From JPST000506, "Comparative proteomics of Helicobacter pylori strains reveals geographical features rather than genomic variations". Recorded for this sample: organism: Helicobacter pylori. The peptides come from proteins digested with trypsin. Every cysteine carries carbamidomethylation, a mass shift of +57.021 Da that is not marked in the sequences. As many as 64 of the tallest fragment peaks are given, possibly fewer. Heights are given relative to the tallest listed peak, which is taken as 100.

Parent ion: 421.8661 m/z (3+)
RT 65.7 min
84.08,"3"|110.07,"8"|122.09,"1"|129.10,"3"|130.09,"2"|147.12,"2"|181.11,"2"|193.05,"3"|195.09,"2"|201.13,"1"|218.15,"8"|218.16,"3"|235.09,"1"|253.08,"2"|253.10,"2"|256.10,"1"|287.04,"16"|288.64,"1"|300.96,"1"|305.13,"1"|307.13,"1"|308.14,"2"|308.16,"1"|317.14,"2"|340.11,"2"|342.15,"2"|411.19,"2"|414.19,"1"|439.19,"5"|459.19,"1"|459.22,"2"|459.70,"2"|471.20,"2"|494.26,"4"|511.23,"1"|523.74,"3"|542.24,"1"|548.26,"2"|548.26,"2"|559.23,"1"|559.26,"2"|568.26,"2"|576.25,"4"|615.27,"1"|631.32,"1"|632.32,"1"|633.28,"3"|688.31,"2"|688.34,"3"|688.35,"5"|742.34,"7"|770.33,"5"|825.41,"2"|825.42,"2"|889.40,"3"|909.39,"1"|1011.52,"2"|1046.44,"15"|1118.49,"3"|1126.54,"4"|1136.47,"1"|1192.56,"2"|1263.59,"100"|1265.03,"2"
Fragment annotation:
y2: 218.15
y4: 494.26
y5: 631.32
y6: 688.34
y7: 825.41
y9: 1011.52
y10: 1126.54
b2: 253.10
b4: 439.19
b5: 576.25
b6: 633.28
b6++: 317.14
b7: 770.33
b9: 1046.44
y1-H2O: 129.10
y1-NH3: 130.09
y2-NH3: 201.13
b6-H2O: 615.27
a5: 548.26
a7: 742.34
parent: 1263.59
internal GHFE: 471.20
immonium H: 110.07
Candidate peptides:
1. HDSVHGHFEAK: very strong, 99%
PTMs: none
Elemental formula: C55H78N18O17
Monoisotopic mass: 1262.5792 Da
Matched intensity: 67%
Backbone bonds with an ion: 7 of 10
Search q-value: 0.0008